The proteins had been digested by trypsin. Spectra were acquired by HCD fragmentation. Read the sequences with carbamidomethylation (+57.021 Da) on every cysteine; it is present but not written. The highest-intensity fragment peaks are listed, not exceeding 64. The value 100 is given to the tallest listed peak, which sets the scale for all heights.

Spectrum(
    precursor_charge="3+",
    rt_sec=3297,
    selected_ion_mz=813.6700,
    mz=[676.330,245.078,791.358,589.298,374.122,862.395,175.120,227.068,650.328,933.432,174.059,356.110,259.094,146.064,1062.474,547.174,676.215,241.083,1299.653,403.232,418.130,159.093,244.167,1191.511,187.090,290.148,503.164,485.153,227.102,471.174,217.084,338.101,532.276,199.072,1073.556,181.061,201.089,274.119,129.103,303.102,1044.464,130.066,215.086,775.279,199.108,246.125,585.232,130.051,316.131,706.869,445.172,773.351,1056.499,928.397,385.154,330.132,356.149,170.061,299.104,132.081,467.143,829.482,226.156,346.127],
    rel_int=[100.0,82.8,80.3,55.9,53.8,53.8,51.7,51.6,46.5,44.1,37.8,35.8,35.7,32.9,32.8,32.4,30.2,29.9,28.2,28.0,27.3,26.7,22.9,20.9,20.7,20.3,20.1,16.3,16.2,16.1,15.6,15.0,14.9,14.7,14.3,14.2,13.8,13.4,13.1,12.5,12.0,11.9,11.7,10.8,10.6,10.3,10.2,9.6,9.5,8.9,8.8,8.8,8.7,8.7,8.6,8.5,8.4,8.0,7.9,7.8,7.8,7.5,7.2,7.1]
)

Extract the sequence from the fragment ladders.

Neutral precursor mass: 2437.988 Da, from m/z 813.6700 at charge 3+.

Take water plus a proton (19.018) as the start and read the y series from the C-terminus:
y1 175.120: +156.102 = R
y2 290.148: +115.028 = D
y3 403.232: +113.084 = L/I
y4 532.276: +129.044 = E
y5 589.298: +57.022 = G
y6 676.330: +87.032 = S
y7 791.358: +115.028 = D
y8 862.395: +71.037 = A
y9 933.432: +71.037 = A
y10 1062.474: +129.042 = E
y11 1191.511: +129.037 = E
Remainder from the last y ion to MH+: 1247.48 = an unassigned stretch

Reading from the N-terminal end, the b series starts at a proton (1.007):
b1 174.059: +173.052 = M with the terminal +42.01
b2 303.102: +129.043 = E
b3 418.130: +115.028 = D
b4 547.174: +129.044 = E
b5 676.215: +129.041 = E
b6 775.279: +99.064 = V

Joining the ladders at b 775.279 and y 1191.511: 473.21 = an unassigned stretch

From these steps alone: (ac)-MEDEEV[473.21 Da]EEAADSGELDR. L = Leu or Ile.

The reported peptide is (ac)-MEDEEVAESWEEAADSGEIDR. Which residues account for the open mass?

- AESW: calculated 473.191, observed 473.21
Peptide mass: 2437.970 Da (calculated).

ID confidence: confident, 99%
Assigned peaks: a1 = 146.064, immonium W = 159.093, b1 = 174.059, y1 = 175.120, int(ES-H2O) = 199.072, int(AE) = 201.089, int(ES) = 217.084, int(ED-H2O) = 227.068, int(EE-H2O) = 241.083, int(ED) = 245.078, int(SW-CO) = 246.125, int(EE) = 259.094, int(SW) = 274.119, y2 = 290.148, b2 = 303.102, int(WE) = 316.131, int(EEA) = 330.132, int(EDE-H2O) = 356.110, int(EDE) = 374.122, y3 = 403.232, b3 = 418.130, int(WEE) = 445.172, int(EDEE) = 503.164, y4 = 532.276, b4 = 547.174, y5 = 589.298, b5 = 676.215, y6 = 676.330, y7-H2O = 773.351, b6 = 775.279, y7 = 791.358, y8 = 862.395, y9 = 933.432, y10-H2O = 1044.464, y10 = 1062.474, y11 = 1191.511